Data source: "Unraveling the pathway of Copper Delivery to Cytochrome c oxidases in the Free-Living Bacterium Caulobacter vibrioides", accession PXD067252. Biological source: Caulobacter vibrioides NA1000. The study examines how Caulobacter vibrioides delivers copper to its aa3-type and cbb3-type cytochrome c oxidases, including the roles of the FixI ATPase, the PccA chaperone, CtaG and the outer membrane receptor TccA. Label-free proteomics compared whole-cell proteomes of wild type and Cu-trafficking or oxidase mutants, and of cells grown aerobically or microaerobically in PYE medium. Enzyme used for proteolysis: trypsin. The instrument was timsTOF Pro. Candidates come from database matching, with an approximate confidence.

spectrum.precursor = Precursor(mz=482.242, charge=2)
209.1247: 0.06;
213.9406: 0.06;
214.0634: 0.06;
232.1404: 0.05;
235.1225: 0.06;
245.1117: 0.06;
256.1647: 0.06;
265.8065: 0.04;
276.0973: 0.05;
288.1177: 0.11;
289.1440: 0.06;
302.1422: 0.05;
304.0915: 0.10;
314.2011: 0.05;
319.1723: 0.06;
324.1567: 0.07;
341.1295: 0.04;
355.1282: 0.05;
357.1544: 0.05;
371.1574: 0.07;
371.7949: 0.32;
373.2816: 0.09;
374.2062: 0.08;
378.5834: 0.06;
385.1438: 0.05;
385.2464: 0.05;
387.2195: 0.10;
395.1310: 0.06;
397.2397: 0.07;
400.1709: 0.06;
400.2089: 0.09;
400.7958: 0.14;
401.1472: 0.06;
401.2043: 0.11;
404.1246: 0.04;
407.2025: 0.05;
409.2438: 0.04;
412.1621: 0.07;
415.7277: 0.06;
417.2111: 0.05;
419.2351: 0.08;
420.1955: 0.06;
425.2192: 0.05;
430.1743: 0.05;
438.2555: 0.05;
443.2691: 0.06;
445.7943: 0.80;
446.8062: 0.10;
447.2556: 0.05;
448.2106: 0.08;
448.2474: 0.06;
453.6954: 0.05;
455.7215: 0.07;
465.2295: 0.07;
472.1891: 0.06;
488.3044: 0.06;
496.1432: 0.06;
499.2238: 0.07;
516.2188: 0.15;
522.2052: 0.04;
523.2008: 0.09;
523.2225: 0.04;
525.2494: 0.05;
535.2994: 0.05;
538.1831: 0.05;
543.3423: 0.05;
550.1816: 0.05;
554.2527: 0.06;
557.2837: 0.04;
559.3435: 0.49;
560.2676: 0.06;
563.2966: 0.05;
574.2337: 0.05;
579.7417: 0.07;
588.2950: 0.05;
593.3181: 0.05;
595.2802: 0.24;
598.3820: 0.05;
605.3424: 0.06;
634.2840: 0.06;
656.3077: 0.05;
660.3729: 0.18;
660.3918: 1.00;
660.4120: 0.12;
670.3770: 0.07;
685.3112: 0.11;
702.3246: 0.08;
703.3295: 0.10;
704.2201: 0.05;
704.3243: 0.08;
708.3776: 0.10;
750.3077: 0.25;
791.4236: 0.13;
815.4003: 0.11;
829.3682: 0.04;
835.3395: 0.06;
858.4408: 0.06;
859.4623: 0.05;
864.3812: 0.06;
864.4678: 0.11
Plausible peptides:
- DGMTADLIK | 0.98
Mods: none
Formula: C40H70N10O15S
Theoretical neutral mass: 962.4743 Da
Cleavages seen: 5 of 8
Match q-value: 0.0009
Protein's organism: Caulobacter vibrioides
Order not shown by the fragments: D1-G2, L7-K9
What each peak is: y3 (373.2816) | y4 (488.3044) | y5 (559.3435) | y6 (660.3918) | y7 (791.4236) | b3 (304.0915) | y7-H2O^2 (387.2195) | y8-H2O^2 (415.7277) | a3 (276.0973) | int. TAD (288.1177) | int. TADL (401.2043)